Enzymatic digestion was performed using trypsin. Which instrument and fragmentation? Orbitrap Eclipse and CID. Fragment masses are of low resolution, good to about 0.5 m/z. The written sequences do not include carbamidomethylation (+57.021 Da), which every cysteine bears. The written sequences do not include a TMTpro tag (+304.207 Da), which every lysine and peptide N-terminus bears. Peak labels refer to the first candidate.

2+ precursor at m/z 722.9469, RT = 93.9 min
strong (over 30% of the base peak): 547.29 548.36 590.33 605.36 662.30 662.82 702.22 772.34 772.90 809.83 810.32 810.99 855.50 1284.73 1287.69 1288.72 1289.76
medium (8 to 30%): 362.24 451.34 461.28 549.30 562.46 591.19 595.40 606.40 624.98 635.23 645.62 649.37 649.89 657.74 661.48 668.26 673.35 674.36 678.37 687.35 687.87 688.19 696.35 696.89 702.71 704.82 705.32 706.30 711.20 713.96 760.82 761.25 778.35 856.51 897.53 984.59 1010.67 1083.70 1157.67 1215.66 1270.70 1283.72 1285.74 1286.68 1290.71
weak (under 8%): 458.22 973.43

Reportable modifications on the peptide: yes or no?
None to report.

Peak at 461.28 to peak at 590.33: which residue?
The gap comes to 129.05. The residue that fits is glutamate (E), residue mass 129.04.

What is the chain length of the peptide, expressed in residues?
10 amino acid residues.

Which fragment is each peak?
y7 (855.50) | b3 (590.33) | y4 (548.36) | y8 (984.59) | precursor-H2O^2 (713.96) | y7+i (856.51) | b4 (687.35) | b2 (461.28) | b7 (1010.67) | y4+i (549.30) | y5 (661.48) | b6 (897.53) | y9 (1083.70) | b1 (362.24) | b8 (1157.67) | a3 (562.46) | b9 (1270.70) | b3+i (591.19)

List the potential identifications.
GVEPPLLFIR
Assignment confidence: high